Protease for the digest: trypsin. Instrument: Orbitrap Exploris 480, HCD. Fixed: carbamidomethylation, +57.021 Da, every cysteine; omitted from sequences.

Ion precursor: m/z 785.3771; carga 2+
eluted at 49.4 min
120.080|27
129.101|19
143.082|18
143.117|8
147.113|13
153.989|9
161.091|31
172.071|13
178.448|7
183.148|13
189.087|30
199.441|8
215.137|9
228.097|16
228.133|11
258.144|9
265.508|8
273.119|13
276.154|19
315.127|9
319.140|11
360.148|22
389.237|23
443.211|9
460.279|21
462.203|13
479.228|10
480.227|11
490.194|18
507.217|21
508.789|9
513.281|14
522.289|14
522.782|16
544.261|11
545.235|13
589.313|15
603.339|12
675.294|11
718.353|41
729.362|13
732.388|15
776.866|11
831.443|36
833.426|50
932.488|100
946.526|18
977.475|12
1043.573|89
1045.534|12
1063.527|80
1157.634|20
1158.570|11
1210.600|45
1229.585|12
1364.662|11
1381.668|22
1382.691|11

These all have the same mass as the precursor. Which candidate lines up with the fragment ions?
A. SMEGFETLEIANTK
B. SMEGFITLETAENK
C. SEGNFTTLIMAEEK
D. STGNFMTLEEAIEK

It is D, STGNFMTLEEAIEK. b and y ions matched in the spectrum: 1 for A, 1 for B, 2 for C and 14 for D.

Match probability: 99%
Ion assignments:
120.080: imm(F)
129.101: y1-H2O
147.113: y1
161.091: a2
172.071: internal-GN
189.087: b2
215.137: internal-TL
228.097: b3-H2O
258.144: y2-H2O
273.119: internal-TGN
276.154: y2
319.140: internal-GNF
360.148: b4
389.237: y3
443.211: internal-LEEA
460.279: y4
490.194: b5-NH3
507.217: b5
589.313: y5
718.353: y6
776.866: prec-NH3++
831.443: y7
932.488: y8
1045.534: y9-H2O
1063.527: y9
1210.600: y10
1381.668: y12